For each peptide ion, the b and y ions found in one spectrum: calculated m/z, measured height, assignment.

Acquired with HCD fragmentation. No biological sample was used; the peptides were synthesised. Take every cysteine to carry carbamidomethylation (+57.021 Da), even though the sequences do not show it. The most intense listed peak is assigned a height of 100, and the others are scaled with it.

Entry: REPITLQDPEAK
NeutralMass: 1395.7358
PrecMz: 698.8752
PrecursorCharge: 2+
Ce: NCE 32
mass: [147.113, 218.150, 286.151, 347.193, 444.245, 477.256, 496.288, 525.783, 559.272, 590.304, 597.336, 687.331, 710.420, 800.415, 838.478, 901.463, 953.505, 1111.599, 1179.600, 1250.638]
height: [16, 36, 8, 4, 76, 2, 7, 3, 4, 2, 6, 2, 8, 2, 13, 2, 100, 2, 17, 9]
assignment: ["y1+", "y2+", "b2+", "y3+", "y4+", "b8++", "b4+", "b9++", "y5+", "b10++", "b5+", "y6+", "b6+", "y7+", "b7+", "y8+", "b8+", "y10+", "b10+", "b11+"]

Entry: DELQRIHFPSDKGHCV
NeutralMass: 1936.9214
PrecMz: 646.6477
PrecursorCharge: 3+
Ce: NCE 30
mass: [118.086, 245.077, 278.117, 321.664, 358.161, 401.679, 415.176, 446.735, 450.206, 472.197, 520.270, 523.740, 568.796, 592.269, 600.292, 612.312, 642.321, 669.826, 715.319, 726.862, 733.873, 755.405, 762.384, 790.891, 802.351, 830.913, 847.433, 892.464, 899.404, 1039.532, 1046.472]
height: [3, 24, 23, 3, 6, 2, 11, 100, 51, 8, 39, 13, 2, 3, 14, 2, 14, 6, 5, 3, 2, 31, 3, 5, 14, 12, 12, 41, 81, 19, 7]
assignment: ["y1+", "b2+", "y2+", "b5++", "b3+", "y7++", "y3+", "b7++", "y8++", "y4+", "b8++", "y9++", "b9++", "y10++", "y5+", "b10++", "b5+", "b11++", "y6+", "y12++", "b12++", "b6+", "b13++", "y13++", "y7+", "b14++", "y14++", "b7+", "y8+", "b8+", "y9+"]

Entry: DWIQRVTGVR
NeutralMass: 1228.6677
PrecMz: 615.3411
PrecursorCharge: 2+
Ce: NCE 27
mass: [175.119, 302.114, 432.257, 464.788, 531.325, 557.828, 699.357, 899.473, 956.495, 1055.563]
height: [10, 9, 2, 2, 3, 100, 1, 1, 1, 7]
assignment: ["y1+", "b2+", "y4+", "y8++", "y5+", "y9++", "b5+", "b7+", "b8+", "b9+"]